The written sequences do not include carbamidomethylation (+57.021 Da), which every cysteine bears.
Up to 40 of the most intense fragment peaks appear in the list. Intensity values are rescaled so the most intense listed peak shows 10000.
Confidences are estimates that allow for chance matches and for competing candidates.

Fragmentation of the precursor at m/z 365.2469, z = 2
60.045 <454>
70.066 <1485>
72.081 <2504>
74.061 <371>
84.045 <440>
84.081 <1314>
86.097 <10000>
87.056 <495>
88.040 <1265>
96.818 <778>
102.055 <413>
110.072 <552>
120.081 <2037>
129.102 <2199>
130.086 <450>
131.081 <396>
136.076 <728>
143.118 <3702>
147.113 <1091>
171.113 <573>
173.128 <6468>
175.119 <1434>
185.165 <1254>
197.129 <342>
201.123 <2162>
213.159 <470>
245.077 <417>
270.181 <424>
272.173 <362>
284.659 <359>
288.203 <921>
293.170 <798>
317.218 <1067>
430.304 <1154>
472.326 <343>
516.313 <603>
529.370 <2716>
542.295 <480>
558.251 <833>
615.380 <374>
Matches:
  SLVLGLK (99%)
Molecular formula: C34H64N8O9
Theoretical neutral mass: 728.4796 Da
Precursor error: -0.5 ppm
Intensity explained: 70%
Cleavages seen: 4 of 6
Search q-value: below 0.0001
Order not shown by the fragments: S1-L2, G5-L6
Annotation: a1 (60.045), imm. V (72.081), imm. K-NH3 (84.081), imm. L/I (86.097), y1-H2O (129.102), y1-NH3 (130.086), internal LG-CO (143.118), y1 (147.113), internal LG (171.113), a2 (173.128), internal LV-CO (185.165), b2 (201.123), internal LV (213.159), internal VLG (270.181), y3 (317.218), y4 (430.304), y5 (529.370)

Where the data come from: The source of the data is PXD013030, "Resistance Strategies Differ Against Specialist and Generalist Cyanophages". Peptides were produced with trypsin as the protease. Spectra from Q Exactive, fragmentation method HCD.